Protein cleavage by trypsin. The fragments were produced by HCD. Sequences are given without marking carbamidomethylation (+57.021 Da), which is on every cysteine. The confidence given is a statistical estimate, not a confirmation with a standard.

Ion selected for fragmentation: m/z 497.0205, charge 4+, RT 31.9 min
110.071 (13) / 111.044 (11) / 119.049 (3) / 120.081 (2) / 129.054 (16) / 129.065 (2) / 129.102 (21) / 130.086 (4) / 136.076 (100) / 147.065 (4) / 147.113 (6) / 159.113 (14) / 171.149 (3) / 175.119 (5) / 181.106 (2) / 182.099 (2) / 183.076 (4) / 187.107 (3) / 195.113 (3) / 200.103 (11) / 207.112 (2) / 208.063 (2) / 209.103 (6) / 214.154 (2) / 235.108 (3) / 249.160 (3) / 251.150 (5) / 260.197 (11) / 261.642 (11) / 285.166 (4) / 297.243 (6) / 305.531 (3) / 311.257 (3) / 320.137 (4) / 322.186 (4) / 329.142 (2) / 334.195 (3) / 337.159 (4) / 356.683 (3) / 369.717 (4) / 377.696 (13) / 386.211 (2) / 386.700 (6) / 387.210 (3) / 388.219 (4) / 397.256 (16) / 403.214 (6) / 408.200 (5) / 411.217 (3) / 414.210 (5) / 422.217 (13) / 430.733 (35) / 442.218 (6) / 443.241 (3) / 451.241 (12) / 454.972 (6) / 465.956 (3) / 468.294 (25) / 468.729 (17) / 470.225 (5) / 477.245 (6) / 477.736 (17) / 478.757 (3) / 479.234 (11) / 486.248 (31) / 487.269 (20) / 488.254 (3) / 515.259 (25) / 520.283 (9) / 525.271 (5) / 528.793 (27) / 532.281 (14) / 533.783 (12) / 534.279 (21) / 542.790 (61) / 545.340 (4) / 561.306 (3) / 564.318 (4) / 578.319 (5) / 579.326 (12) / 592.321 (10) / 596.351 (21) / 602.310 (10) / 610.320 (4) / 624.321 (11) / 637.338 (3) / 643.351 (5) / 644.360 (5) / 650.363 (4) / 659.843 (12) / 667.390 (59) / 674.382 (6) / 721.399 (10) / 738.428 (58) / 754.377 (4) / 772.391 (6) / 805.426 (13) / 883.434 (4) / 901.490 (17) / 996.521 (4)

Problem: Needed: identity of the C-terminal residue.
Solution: K, that is, lysine.

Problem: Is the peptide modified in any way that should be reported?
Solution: No, nothing to report.

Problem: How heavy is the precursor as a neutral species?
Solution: 1984.053 Da, which is the difference m/z − 1.00728 multiplied by 4.

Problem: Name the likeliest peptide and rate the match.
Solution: RQETKEAQLYAAQAHLK (high)

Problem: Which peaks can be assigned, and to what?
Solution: 147.113: y1, 260.197: y2, 397.256: y3, 468.294: y4, 596.351: y5, 667.390: y6, 334.195: y6 2+, 738.428: y7, 369.717: y7 2+, 901.490: y8, 451.241: y8 2+, 610.320: y16 3+, 285.166: b2, 414.210: b3, 515.259: b4, 643.351: b5, 772.391: b6, 386.700: b6 2+, 422.217: b7 2+, 486.248: b8 2+, 542.790: b9 2+, 624.321: b10 2+, 659.843: b11 2+, 129.102: y1-H2O, 130.086: y1-NH3, 579.326: y5-NH3, 650.363: y6-NH3, 721.399: y7-NH3, 754.377: b6-H2O, 377.696: b6-H2O 2+, 477.245: b8-H2O 2+, 477.736: b8-NH3 2+, 533.783: b9-H2O 2+, 534.279: b9-NH3 2+, 386.211: a3, 200.103: AQ internal, 207.112: YA-CO internal, 209.103: AH internal, 235.108: YA internal, 251.150: HL internal, 322.186: AHL internal, 337.159: QAH internal, 408.200: AQAH internal, 110.071: imm H, 136.076: imm Y

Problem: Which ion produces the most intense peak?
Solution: The ion imm Y accounts for m/z 136.076: the immonium ion of tyrosine.

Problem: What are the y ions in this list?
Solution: y1, y2, y3, y4, y5, y6, y7, y8 and y16.